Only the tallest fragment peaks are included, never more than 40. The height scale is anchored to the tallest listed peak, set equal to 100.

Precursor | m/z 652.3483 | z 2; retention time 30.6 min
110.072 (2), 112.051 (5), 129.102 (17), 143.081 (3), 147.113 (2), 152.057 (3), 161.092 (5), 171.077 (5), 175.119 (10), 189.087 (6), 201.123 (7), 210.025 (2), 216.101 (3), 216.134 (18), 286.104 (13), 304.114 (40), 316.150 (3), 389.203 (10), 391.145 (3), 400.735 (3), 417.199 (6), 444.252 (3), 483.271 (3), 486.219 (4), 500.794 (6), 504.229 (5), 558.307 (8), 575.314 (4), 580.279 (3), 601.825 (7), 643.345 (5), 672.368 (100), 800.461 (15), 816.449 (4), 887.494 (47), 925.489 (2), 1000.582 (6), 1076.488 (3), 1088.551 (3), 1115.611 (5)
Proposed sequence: TSN[+0.9840]ISKPGTLER (prob. 99%)
Modified residues: deamidation on N3; Monoisotopic mass: 1302.6779 Da; Intensity explained: 86%; Cleavages seen: 8 of 11; Species: Homo sapiens
Ions assigned: 161.092 -> a2, 171.077 -> b2-H2O, 175.119 -> y1, 189.087 -> b2, 201.123 -> internal IS, 216.134 -> internal SK, 286.104 -> b3-H2O, 304.114 -> b3, 316.150 -> internal SN[+0.9840]I, 389.203 -> a4, 400.735 -> y7^2+, 417.199 -> b4, 444.252 -> y8^2+, 486.219 -> b5-H2O, 500.794 -> y9^2+, 504.229 -> b5, 558.307 -> y10^2+, 575.314 -> y5, 601.825 -> y11^2+, 643.345 -> p-H2O^2+, 672.368 -> y6, 800.461 -> y7, 887.494 -> y8, 1000.582 -> y9, 1115.611 -> y10

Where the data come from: Sampled organism(s): Homo sapiens. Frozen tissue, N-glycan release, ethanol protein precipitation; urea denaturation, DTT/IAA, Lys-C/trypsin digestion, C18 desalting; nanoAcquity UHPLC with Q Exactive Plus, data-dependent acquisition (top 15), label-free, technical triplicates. Sample conditions: material: lung tissue; clinical group: lung adenocarcinoma tumor; method: nanoLC-MS/MS, Q Exactive Plus, data-dependent, label-free. The proteins had been digested by trypsin. MS/MS fragmentation: HCD.